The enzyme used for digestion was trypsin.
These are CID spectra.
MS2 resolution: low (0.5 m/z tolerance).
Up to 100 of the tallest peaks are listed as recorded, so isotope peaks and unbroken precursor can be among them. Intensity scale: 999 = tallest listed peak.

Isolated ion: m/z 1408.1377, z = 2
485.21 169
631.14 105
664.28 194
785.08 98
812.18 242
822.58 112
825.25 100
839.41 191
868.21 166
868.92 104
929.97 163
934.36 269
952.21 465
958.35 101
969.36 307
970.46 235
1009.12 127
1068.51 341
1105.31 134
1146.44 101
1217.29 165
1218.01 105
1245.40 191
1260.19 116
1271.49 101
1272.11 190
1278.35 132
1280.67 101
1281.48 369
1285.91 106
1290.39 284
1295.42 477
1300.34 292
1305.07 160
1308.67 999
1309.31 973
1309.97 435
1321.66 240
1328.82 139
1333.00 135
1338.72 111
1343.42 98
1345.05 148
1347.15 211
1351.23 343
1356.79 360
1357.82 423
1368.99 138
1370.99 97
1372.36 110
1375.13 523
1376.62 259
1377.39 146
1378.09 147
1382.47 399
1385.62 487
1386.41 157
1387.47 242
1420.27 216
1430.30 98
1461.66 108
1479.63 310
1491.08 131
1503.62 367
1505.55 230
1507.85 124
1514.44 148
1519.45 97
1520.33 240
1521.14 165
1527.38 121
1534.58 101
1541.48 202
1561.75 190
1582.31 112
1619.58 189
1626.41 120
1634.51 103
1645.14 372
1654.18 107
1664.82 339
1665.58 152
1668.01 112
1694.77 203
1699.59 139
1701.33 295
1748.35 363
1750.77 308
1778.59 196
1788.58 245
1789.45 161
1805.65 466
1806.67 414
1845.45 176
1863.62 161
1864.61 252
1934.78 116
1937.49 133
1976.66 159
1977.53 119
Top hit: TPGATGHEEEGPQLDVEDLNTGFEGSK as its M+1 isotope, probability 50%; else TPGATGHEEEGPQ[+0.9840]LDVEDLNTGFEGSK, probability 30%
Measured neutral mass: 2814.261 Da (M+1 peak)
Annotation (best match):
m/z 1308.67: y25^2+
m/z 1295.42: y12
m/z 1805.65: y17
m/z 952.21: y9
m/z 1806.67: y17 iso1
m/z 1748.35: y16
m/z 1356.79: y26^2+
m/z 934.36: y9-18
m/z 1387.47: b14-17
m/z 1505.55: y14-18
m/z 839.41: y8
m/z 485.21: b6
m/z 1278.35: y12-17
m/z 1009.12: b10
m/z 1934.78: y18
m/z 1519.45: b15